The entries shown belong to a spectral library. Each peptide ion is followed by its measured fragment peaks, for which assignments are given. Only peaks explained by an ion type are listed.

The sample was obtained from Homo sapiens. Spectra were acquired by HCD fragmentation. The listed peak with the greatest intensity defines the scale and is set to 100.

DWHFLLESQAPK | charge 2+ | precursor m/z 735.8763
110.071,100 "Imm-H"
120.081,14 "Imm-F"
129.102,26 "y1-H2O"
147.113,29 "y1"
216.097,6 "SQ internal"
226.155,18 "y2-H2O"
244.165,97 "y2"
257.140,11 "HF-CO internal"
274.119,10 "a2"
285.134,22 "HF internal"
315.203,19 "y3"
324.145,12 "WH internal"
330.166,5 "LES internal"
421.162,13 "b3-H2O"
439.172,89 "b3"
530.293,26 "y5"
585.319,25 "y10 2+"
586.241,35 "b4"
659.334,16 "y6"
699.325,18 "b5"
772.422,18 "y7"
812.415,7 "b6"
885.508,31 "y8"
941.452,10 "b7"
1032.570,29 "y9"
1169.620,10 "y10"
Probability correct: 0.99

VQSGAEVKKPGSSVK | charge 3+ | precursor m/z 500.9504
101.071,3 "Imm-Q"
129.102,25 "y1-H2O"
130.086,4 "y1-NH3"
145.060,2 "SG internal"
147.113,10 "y1"
200.139,4 "a2"
211.107,12 "b2-NH3"
216.097,8 "QS internal"
228.134,21 "b2"
228.171,4 "y2-H2O"
246.180,3 "y2"
257.197,3 "KK internal"
258.108,3 "GAE internal"
287.660,3 "y6 2+"
345.140,11 "SGAE internal"
415.763,2 "y8 2+"
465.290,4 "y9 2+"
467.928,2 "y14 3+"
529.813,4 "y10 2+"
556.306,3 "y6-H2O"
565.327,2 "y11 2+"
574.319,31 "y6"
593.843,13 "y12 2+"
628.352,6 "y13-H2O 2+"
637.356,100 "y13 2+"
684.406,3 "y7-H2O"
692.380,11 "y14-H2O 2+"
692.873,52 "y14-NH3 2+"
701.387,22 "y14 2+"
702.414,13 "y7"
830.507,16 "y8"
929.571,8 "y9"
1058.618,4 "y10"
Probability correct: 0.99

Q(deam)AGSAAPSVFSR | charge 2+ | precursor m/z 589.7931
117.066,4 "GS-CO internal"
127.050,1 "GS-H2O internal"
141.065,1 "SA-H2O internal"
145.060,1 "GS internal"
159.076,1 "SA internal"
167.081,1 "PS-H2O internal"
173.092,8 "a2"
175.119,3 "y1"
183.076,10 "b2-H2O"
185.092,1 "PS internal"
198.087,5 "AGS-H2O internal"
201.087,5 "b2"
216.097,2 "AGS internal"
240.096,2 "b3-H2O"
258.107,2 "b3"
262.151,2 "y2"
266.149,2 "PSV-H2O internal"
284.160,2 "PSV internal"
287.135,3 "AGSA internal"
327.129,10 "b4-H2O"
345.140,1 "b4"
346.689,9 "y6 2+"
382.208,1 "y7 2+"
392.192,1 "y3-NH3"
398.166,12 "b5-H2O"
409.219,5 "y3"
416.177,2 "b5"
469.202,5 "b6-H2O"
487.211,2 "b6"
508.287,2 "y4"
595.319,7 "y5"
674.360,3 "y6-H2O"
675.344,3 "y6-NH3"
692.371,100 "y6"
745.396,1 "y7-H2O"
763.408,32 "y7"
834.444,20 "y8"
921.478,6 "y9"
978.500,16 "y10"
Probability correct: 0.99